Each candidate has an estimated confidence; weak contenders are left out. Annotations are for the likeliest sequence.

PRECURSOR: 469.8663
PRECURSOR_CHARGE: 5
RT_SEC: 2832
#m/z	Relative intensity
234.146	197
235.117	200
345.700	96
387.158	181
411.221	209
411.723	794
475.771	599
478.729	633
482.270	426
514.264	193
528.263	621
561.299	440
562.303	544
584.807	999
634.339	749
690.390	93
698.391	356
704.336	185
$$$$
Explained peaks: {"y4+": 482.27, "y9++": 475.77, "b3+ +RDD": 387.16, "b8++": 478.73, "b9++ +V": 528.26, "b10++ +L": 584.81, "b11++ +V": 634.34, "b12++ +K": 698.39, "internal PH": 235.12}
Match: RDDVERGQVLVKPGSVKPHTK
Match confidence: good
Modified residues: none
Precursor mass error: -1.0 ppm
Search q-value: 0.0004
Observed mass: 2344.295 Da

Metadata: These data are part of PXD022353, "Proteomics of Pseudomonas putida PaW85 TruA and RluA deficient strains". The material is from Pseudomonas putida KT2440. The protease used was trypsin. Acquisition instrument: LTQ Orbitrap XL.